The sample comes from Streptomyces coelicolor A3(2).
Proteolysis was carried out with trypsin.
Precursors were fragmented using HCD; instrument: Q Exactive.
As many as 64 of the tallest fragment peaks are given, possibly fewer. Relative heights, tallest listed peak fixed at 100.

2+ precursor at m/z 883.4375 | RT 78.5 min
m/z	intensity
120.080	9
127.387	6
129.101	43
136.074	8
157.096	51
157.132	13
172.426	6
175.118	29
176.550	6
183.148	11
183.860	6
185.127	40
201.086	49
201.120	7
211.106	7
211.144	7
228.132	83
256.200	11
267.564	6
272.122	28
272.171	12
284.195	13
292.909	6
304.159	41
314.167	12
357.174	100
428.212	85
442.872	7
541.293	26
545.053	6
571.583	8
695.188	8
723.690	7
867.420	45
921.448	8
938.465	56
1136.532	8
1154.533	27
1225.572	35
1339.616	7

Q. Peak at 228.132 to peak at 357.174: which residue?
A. They sit 129.042 apart, and that matches glutamate (E) (residue mass 129.043).

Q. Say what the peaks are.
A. {"175.118": "y(1) +R", "304.159": "y(2) +E", "867.420": "y(7)", "938.465": "y(8) +A", "1154.533": "y(10) +TD", "1225.572": "y(11) +A", "157.096": "b(1) +(+43.01)-L", "228.132": "b(2) +A", "357.174": "b(3) +E", "428.212": "b(4) +A", "541.293": "b(5) +L", "1136.532": "y(10)-18", "129.101": "a(1)", "157.132": "internal AL-28", "183.148": "internal PL-28", "185.127": "internal AL", "201.086": "internal AE", "211.144": "internal PL", "272.122": "internal AEA", "314.167": "internal EAL"}

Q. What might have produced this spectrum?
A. (+43.01)-LAEALATDAPLTHDER 90%

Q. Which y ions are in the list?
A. y1, y2, y7, y8, y10 and y11.